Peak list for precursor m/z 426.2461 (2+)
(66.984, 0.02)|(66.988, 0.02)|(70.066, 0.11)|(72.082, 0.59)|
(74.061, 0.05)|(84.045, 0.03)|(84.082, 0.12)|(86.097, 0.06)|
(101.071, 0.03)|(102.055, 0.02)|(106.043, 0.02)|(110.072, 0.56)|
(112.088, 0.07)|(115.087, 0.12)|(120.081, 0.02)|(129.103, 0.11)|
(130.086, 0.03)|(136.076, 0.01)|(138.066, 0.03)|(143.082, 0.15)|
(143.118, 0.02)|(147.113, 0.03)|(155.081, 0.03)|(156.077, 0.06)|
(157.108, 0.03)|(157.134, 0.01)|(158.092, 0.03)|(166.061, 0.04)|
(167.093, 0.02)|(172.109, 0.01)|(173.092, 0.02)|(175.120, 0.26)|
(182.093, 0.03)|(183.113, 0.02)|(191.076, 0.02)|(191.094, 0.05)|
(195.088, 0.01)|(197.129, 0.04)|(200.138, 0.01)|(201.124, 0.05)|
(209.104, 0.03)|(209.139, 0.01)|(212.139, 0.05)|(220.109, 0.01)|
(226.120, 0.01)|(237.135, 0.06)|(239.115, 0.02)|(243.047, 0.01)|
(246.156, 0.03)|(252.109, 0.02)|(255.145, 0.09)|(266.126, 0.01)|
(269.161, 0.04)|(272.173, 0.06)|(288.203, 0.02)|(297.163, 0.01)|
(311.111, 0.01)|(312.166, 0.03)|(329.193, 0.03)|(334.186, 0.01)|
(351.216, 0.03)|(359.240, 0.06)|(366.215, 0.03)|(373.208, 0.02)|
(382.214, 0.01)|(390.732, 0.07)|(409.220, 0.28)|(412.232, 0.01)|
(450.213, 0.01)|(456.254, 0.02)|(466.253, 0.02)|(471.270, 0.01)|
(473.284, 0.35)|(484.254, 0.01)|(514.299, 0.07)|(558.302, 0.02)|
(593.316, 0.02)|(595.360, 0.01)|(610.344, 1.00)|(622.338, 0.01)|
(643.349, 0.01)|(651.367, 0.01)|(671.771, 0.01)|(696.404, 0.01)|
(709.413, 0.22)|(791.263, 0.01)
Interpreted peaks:
m/z 175.120: y1
m/z 246.156: y2
m/z 359.240: y3
m/z 473.284: y4
m/z 610.344: y5
m/z 709.413: y6
m/z 390.732: y7++
m/z 143.082: b2
m/z 157.108: y1-H2O
m/z 158.092: y1-NH3
m/z 456.254: y4-NH3
m/z 593.316: y5-NH3
m/z 297.163: y5-NH3++
m/z 382.214: y7-NH3++
m/z 115.087: a2
m/z 209.139: int(VH-CO)
m/z 237.135: int(VH)
m/z 252.109: int(HN)
m/z 72.082: immonium V
m/z 86.097: immonium L/I
m/z 110.072: immonium H
m/z 112.088: immonium R-NH3
Plausible peptides: {"AAVHNLAR": 0.99}
Molecular formula: C36H62N14O10
Precursor mass error: +0.4 ppm
Bond coverage: 7 of 7
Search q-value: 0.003
Source protein: Levodione reductase (lvr2, A0ABY3Z8T0)
Taxon: Streptomyces rimosus
Precursor neutral mass: 850.478 Da
Order taken from the database: none

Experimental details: The sample was sourced from Streptomyces rimosus subsp. rimosus. Experimental condition: material: cells. Protein cleavage by trypsin. Run on Q Exactive HF. Peaks come from MaxQuant's processed lists, in which most multiply charged fragments are given as 1+.